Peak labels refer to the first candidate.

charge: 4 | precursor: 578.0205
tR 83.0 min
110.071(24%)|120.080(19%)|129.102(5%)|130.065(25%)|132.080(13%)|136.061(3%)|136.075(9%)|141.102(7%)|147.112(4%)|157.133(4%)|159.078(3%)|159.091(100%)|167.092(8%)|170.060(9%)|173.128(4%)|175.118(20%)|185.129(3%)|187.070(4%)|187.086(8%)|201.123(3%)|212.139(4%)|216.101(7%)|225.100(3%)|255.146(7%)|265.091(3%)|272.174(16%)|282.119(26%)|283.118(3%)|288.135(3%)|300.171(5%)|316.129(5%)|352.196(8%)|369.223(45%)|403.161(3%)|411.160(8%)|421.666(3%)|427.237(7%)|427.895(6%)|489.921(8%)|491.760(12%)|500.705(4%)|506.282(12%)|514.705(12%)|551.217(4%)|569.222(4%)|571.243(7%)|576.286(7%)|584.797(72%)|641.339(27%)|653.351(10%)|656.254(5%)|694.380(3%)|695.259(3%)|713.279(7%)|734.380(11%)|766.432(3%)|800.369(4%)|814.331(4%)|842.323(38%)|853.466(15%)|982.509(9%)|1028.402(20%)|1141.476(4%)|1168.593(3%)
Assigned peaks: 175.118 (y1), 272.174 (y2), 369.223 (y3), 506.282 (y4), 653.351 (y5), 766.432 (y6), 853.466 (y7), 427.237 (y7²⁺), 982.509 (y8), 491.760 (y8²⁺), 1168.593 (y9), 584.797 (y9²⁺), 641.339 (y10²⁺), 427.895 (y10³⁺), 734.380 (y11²⁺), 489.921 (y11³⁺), 282.119 (b2), 411.160 (b3), 713.279 (b7), 842.323 (b8), 421.666 (b8²⁺), 1028.402 (b9), 514.705 (b9²⁺), 571.243 (b10²⁺), 255.146 (y2-NH3), 352.196 (y3-NH3), 576.286 (y9-NH3²⁺), 551.217 (b5-H2O), 814.331 (a8), 173.128 (int(SL-CO)), 187.070 (int(EG)), 201.123 (int(SL)), 288.135 (int(EW-CO)), 300.171 (int(WI)), 316.129 (int(EW)), 403.161 (int(WES)), 110.071 (imm(H)), 120.080 (imm(F)), 159.091 (imm(W))
Proposed sequence: [Carbamidomethyl]-SHEGTSGEWIWESLFHPPR, tentative, 60%; or SH[Carbamidomethyl]EGTSGEWIWESLFHPPR, doubtful, 15%; or anything else, doubtful, 25%
The site of the modification is ambiguous.
Neutral mass: 2308.053 Da

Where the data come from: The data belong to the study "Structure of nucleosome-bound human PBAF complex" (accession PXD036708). Taxon: Homo sapiens. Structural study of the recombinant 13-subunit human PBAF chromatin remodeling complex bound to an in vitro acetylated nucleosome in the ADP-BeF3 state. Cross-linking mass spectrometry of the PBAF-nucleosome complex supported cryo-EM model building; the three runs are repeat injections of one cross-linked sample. The sample was digested using trypsin. Precursors were fragmented using HCD; instrument: Q Exactive.